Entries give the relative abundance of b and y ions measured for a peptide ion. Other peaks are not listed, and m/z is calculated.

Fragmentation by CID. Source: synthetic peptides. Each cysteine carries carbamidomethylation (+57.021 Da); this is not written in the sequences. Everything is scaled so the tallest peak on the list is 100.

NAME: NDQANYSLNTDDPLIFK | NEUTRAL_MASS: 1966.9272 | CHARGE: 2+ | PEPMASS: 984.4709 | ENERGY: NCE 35
      M/Z    I(rel) assignment
   294.18        15        y2
   358.14         7        b3
   407.27         9        y3
   429.17        11        b4
   520.35         1        y4
   543.22         8        b5
   617.40        60        y5
   706.28        36        b6
   732.43        17        y6
   793.31         9        b7
   847.46        18        y7
   869.94        19     y15++
   906.40        18        b8
   927.45         4     y16++
   948.50        31        y8
  1020.44         8        b9
  1062.55        69        y9
  1121.49         7       b10
  1175.63        32       y10
  1236.51        11       b11
  1262.66       100       y11
  1351.54        32       b12
  1425.73        27       y12
  1539.77        22       y13
  1561.68         9       b14
  1610.81        12       y14
  1674.76        26       b15
  1821.83         7       b16
END

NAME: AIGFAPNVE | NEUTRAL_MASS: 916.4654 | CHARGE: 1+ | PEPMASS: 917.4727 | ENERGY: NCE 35
      M/Z    I(rel) assignment
   361.17         1        y3
   458.22       100        y4
   460.26         5        b5
   529.26        20        y5
   557.31         1        b6
   671.35        12        b7
   676.33         4        y6
   733.35        15        y7
   770.42        87        b8
   846.44         5        y8
END

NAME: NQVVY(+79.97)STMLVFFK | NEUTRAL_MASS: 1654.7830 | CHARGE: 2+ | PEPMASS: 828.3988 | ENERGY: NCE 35
      M/Z    I(rel) assignment
   243.11        16        b2
   294.18         6        y2
   342.18        30        b3
   392.72         1      y6++
   441.25        55        b4
   443.25         2      y7++
   540.32        16        y4
   608.28         4      y9++
   653.40        16        y5
   657.81        15     y10++
   684.28        16        b5
   707.35        23     y11++
   771.31        18        b6
   784.44        29        y6
   872.35         5        b7
   885.49        11        y7
   972.52        26        y8
  1003.40         6        b8
  1116.48         9        b9
  1215.55       100       b10
  1314.62        86       y10
  1362.62         8       b11
  1413.69        72       y11
  1509.68         4       b12
END

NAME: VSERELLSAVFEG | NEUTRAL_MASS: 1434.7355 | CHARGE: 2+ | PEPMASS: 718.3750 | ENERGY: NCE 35
      M/Z    I(rel) assignment
   352.15        30        y3
   451.22         8        y4
   472.25         2        b4
   493.27         8      b9++
   522.26         6        y5
   542.80        23     b10++
   601.29         4        b5
   609.29        20        y6
   616.34        30     b11++
   625.32         5     y11++
   680.86        76     b12++
   827.46        44        b7
   914.49        17        b8
   985.53        31        b9
  1084.60       100       b10
  1231.67        21       b11
END

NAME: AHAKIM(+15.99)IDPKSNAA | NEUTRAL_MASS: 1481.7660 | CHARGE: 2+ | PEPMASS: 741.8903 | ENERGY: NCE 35
      M/Z    I(rel) assignment
   209.10         1        b2
   280.14         3        b3
   408.24         2        b4
   481.73         2      y9++
   490.26         1        y5
   521.32         6        b5
   538.28         1     y10++
   561.31         2     b10++
   587.31       100        y6
   602.32         2     y11++
   604.83         4     b11++
   637.84         8     y12++
   661.85         3     b12++
   668.35         4        b6
   697.37        20     b13++
   702.34         6        y7
   706.37         8     y13++
   781.44         8        b7
   815.43         2        y8
   896.47        93        b8
   962.46         6        y9
  1075.55         7       y10
  1121.61         3       b10
  1203.64         3       y11
  1274.68         4       y12
END

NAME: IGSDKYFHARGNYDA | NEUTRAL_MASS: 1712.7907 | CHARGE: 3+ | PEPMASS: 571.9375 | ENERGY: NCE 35
      M/Z    I(rel) assignment
   205.08         3        y2
   373.17         3        b4
   452.21         8      y8++
   474.73        11      b8++
   501.27         6        b5
   510.25         6      b9++
   588.30         3     b10++
   671.32        17     y11++
   673.83         8     b12++
   695.31         6        y6
   728.83        14     y12++
   755.37        39     b13++
   766.35        14        y7
   772.35        31     y13++
   800.86        92     y14++
   811.40         3        b7
   812.88       100     b14++
END

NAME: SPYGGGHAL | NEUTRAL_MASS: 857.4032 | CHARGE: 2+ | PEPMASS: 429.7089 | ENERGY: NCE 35
      M/Z    I(rel) assignment
   132.10         2        y1
   185.09        23        b2
   203.14         8        y2
   328.64        32      b7++
   337.67       100      y7++
   340.20         2        y3
   348.16        27        b3
   364.16        48      b8++
   386.19        86      y8++
   397.22         5        y4
   405.18         9        b4
   454.24        27        y5
   462.20         2        b5
   511.26       100        y6
   656.28        14        b7
   674.33        75        y7
   727.32         4        b8
END

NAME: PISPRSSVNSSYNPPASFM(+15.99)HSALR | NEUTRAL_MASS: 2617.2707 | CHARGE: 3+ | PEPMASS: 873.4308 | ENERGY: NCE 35
      M/Z    I(rel) assignment
   298.18         1        b3
   359.24         1        y3
   439.22         1      y7++
   446.27         5        y4
   469.76         1      b9++
   482.74         2      y8++
   513.27         2     b10++
   518.26         2      y9++
   551.33         1        b5
   556.79         2     b11++
   566.78         8     y10++
   583.33        39        y5
   615.31       100     y11++
   638.36         5        b6
   672.33        15     y12++
   695.34        22     b13++
   725.39         3        b7
   730.37         5        y6
   743.87         9     b14++
   753.86         5     y13++
   792.39         4     b15++
   797.38         4     y14++
   824.46         5        b8
   827.91         3     b16++
   840.89        39     y15++
   938.51         4        b9
   944.96         2     b18++
   964.47         8        y8
  1018.48         4     b19++
  1025.54         3       b10
  1034.48         2     y19++
  1035.50         5        y9
  1087.01         3     b20++
  1112.57         6       b11
  1130.53         2     b21++
  1132.56        31       y10
  1161.06         2     y21++
  1166.04        10     b22++
  1204.57         6     y22++
  1222.59         5     b23++
  1229.61        38       y11
  1261.12         1     y23++
  1275.63        13       b12
  1343.65         6       y12
  1389.68        40       b13
END

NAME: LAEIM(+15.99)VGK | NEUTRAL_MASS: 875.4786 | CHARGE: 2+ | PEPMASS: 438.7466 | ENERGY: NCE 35
      M/Z    I(rel) assignment
   147.11         1        y1
   185.13        35        b2
   204.13         6        y2
   303.20         7        y3
   314.17        10        b3
   346.69         3      y6++
   382.20         3      y7++
   427.26         5        b4
   450.24        10        y4
   563.32        26        y5
   574.29         4        b5
   673.36         4        b6
   692.36       100        y6
   730.38         3        b7
   763.40        20        y7
END

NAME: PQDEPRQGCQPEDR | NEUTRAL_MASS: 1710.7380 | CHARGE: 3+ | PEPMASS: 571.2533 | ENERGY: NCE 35
      M/Z    I(rel) assignment
   175.12         5        y1
   226.12        11        b2
   290.15        11        y2
   341.15         8        b3
   454.71         1      b8++
   470.19        17        b4
   516.24        10        y4
   534.73         1      b9++
   598.76         6     b10++
   621.79        93     y10++
   644.30         2        y5
   686.31        24     y11++
   711.81         6     b12++
   743.82       100     y12++
   769.32        11     b13++
   807.85        30     y13++
  1068.45         3        b9
  1196.51         1       b10
END

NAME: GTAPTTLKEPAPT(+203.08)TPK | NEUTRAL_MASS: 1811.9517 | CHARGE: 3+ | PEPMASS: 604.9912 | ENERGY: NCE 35
      M/Z    I(rel) assignment
   373.70         5      y5++
   450.25         2      b9++
   457.75        11      y7++
   498.77         1     b10++
   529.26       100        b6
   534.29         7     b11++
   586.31         4      y9++
   642.35         4        b7
   693.38         2     y11++
   743.90         4     y12++
   746.39        16        y5
   792.43        34     y13++
   827.95        15     y14++
   899.48         4        b9
   914.48         3        y7
  1067.57         2       b11
END